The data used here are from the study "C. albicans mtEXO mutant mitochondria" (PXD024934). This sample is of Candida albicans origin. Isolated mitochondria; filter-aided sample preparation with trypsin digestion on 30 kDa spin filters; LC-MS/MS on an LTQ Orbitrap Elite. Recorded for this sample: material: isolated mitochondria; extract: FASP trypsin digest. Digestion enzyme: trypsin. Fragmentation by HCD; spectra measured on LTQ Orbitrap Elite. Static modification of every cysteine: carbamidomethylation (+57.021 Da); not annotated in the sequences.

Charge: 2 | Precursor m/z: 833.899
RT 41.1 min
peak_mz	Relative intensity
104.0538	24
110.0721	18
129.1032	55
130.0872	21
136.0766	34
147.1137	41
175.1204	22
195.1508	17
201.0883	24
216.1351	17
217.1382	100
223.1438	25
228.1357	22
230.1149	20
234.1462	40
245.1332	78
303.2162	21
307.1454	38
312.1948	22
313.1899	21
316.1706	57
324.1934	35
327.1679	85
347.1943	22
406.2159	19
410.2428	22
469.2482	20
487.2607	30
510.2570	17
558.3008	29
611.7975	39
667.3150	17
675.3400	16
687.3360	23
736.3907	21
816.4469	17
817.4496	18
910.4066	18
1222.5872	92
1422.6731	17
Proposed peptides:
- MLAEPSKTEESTESK | 90%
Modified residues: none; Molecular formula: C68H115N17O29S; Monoisotopic mass: 1665.7767 Da; Matched intensity: 52%; Cleavages seen: 6 of 14; Protein: Dihydrolipoamide dehydrogenase-binding protein of pyruvate dehydrogenase complex (PDX1, Q5AKV6); Position in protein: 233-247; Species: Candida albicans; Measured neutral mass: 1665.783 Da; Termini: one end was not made by the enzyme
Matched peaks: 104.0538 is imm M, 129.1032 is y(1)-H2O, 130.0872 is y(1)-NH3, 147.1137 is y(1), 201.0883 is int(AE), 216.1351 is y(2)-H2O, 217.1382 is a(2), 234.1462 is y(2), 245.1332 is b(2), 313.1899 is int(PSK), 316.1706 is b(3), 611.7975 is y(11)²⁺, 667.3150 is y(12)-H2O²⁺, 910.4066 is y(8), 1222.5872 is y(11), 1422.6731 is y(13)